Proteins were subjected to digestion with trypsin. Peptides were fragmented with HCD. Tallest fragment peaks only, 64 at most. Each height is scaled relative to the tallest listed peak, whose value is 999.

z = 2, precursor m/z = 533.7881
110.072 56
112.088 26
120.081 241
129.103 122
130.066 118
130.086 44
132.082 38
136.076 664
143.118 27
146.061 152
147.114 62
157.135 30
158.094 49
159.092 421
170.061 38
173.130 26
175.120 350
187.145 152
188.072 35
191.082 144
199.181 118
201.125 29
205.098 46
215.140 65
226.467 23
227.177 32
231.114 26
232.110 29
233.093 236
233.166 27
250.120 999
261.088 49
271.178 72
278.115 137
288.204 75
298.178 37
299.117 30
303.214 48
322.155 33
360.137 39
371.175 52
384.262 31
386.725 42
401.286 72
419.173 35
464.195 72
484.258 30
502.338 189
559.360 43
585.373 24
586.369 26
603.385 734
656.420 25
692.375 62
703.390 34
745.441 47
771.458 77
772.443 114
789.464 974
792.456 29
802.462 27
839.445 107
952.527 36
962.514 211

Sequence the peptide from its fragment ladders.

The precursor appears at m/z 533.7881 with charge 2+; its neutral mass is 1065.562 Da.

Reading from the C-terminal end, the y series starts at water plus a proton (19.018):
y1 175.120: +156.102 = R
y2 288.204: +113.084 = L/I
y3 401.286: +113.082 = L/I
y4 502.338: +101.052 = T
y5 603.385: +101.047 = T
y6 789.464: +186.079 = W
y7 952.527: +163.063 = Y
Taking the last y ion from MH+ leaves 114.04 = N

The b ladder begins at 1.007 (a proton) and is read from the N-terminus:
b2 278.115: +277.108 = possibly N + Y
b3 464.195: +186.080 = W

It matches NYWTTLIR, which is 1065.561 Da by calculation. The mass differences alone cannot distinguish L from I.

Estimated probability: 99%
Peak labels: 112.088 (R-NH3 immonium), 136.076 (Y immonium), 158.094 (y1-NH3), 159.092 (W immonium), 175.120 (y1), 187.145 (internal TL-CO), 199.181 (internal LI-CO), 215.140 (internal TL), 227.177 (internal LI), 250.120 (a2), 261.088 (b2-NH3), 271.178 (y2-NH3), 278.115 (b2), 288.204 (y2), 384.262 (y3-NH3), 386.725 (y6-NH3++), 401.286 (y3), 464.195 (b3), 502.338 (y4), 585.373 (y5-H2O), 603.385 (y5), 771.458 (y6-H2O), 772.443 (y6-NH3), 789.464 (y6), 952.527 (y7)